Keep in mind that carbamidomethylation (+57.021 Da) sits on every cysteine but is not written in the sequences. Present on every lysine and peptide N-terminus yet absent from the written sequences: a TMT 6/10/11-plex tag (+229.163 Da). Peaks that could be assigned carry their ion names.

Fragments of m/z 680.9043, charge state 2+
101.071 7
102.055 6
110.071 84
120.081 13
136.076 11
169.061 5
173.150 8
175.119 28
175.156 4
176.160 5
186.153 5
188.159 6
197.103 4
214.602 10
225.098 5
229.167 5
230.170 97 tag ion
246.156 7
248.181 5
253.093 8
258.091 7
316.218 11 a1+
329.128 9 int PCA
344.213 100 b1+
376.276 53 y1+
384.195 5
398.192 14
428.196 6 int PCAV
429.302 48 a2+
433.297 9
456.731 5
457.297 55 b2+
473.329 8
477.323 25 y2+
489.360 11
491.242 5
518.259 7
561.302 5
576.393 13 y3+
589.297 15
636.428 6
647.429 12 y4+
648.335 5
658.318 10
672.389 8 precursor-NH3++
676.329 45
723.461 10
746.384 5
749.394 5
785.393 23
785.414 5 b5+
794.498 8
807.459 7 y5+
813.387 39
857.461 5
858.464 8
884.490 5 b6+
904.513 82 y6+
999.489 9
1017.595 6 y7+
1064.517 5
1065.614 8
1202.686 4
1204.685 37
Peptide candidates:
1. NIPCAVTK (almost certain)
Chemical formula: C54[13C]8H107N13[15N]2O16S | Theoretical neutral mass: 1359.7950 Da | Share of listed intensity explained: 50% | Bond coverage: 7 of 7 | Taxon: Homo sapiens | Observed mass: 1359.794 Da | Order not shown by the fragments: none

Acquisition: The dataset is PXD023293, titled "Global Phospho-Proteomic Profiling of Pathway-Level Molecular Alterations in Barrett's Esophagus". Organism(s): Homo sapiens. Conditions of this sample: material: esophageal biopsy; multiplexed: Barrett's esophagus, paired adjacent normal and non-Barrett's control biopsies. Digestion was done with trypsin. For these measurements the instrument was Q Exactive HF-X. The peak lists were processed by MaxQuant, which moves fragments of known charge to their 1+ m/z.